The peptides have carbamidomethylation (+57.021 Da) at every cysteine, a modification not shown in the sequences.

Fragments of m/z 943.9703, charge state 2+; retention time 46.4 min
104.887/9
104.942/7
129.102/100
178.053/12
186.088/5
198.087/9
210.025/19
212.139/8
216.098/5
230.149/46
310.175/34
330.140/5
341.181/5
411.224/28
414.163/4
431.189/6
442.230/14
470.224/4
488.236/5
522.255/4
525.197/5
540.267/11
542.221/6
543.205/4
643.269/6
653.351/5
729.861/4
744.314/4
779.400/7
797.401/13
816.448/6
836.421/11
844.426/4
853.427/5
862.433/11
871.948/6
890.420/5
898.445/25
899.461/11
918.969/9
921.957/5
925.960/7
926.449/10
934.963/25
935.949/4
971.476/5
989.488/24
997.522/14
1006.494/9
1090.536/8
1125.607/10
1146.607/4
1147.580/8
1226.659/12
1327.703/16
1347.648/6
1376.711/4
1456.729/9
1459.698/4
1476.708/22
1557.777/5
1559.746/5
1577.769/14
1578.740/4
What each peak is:
int. AN	186.088
b3-H2O	198.087
int. TK-H2O	212.139
b3	216.098
int. TK	230.149
y2	310.175
b4	330.140
y3	411.224
b5-NH3	414.163
b5	431.189
y4-H2O	522.255
y4	540.267
b6-H2O	542.221
b6-NH3	543.205
b7-H2O	643.269
y5	653.351
b15-H2O^2	729.861
b8-H2O	744.314
y14^2	779.400
y7	797.401
y15^2	836.421
b17-H2O^2	844.426
b17^2	853.427
y16^2	871.948
b9	890.420
y8	898.445
prec-H2O^2	934.963
b10-H2O	971.476
b10	989.488
y9	997.522
b11	1090.536
y10	1125.607
b12	1147.580
y11	1226.659
y12	1327.703
y13	1456.729
b15-NH3	1459.698
b15	1476.708
y14	1557.777
b16-H2O	1559.746
b16	1577.769
Possible identities:
1) GSANTETTKVTGSLETKY 99%
Bond coverage: 16 of 17; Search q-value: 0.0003; Source protein: Non-selective voltage-gated ion channel VDAC1 (VDAC1, P21796); Location: 45-62; Termini: one end was not made by the enzyme; Stretches of unproven order: G1-S2

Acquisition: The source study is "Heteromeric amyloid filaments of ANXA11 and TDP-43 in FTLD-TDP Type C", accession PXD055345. Sample origin: Homo sapiens. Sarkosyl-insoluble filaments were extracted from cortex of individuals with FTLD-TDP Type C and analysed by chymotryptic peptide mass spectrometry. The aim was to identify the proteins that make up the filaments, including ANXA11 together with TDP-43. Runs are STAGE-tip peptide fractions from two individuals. Conditions of this sample: material: prefrontal cortex, sarkosyl-insoluble filament extract; clinical group: FTLD-TDP type C; extract: sarkosyl-insoluble, chymotrypsin digest; fraction: 2. Proteins were cut into peptides with chymotrypsin. The spectra come from Q Exactive Plus, and fragmentation was by HCD.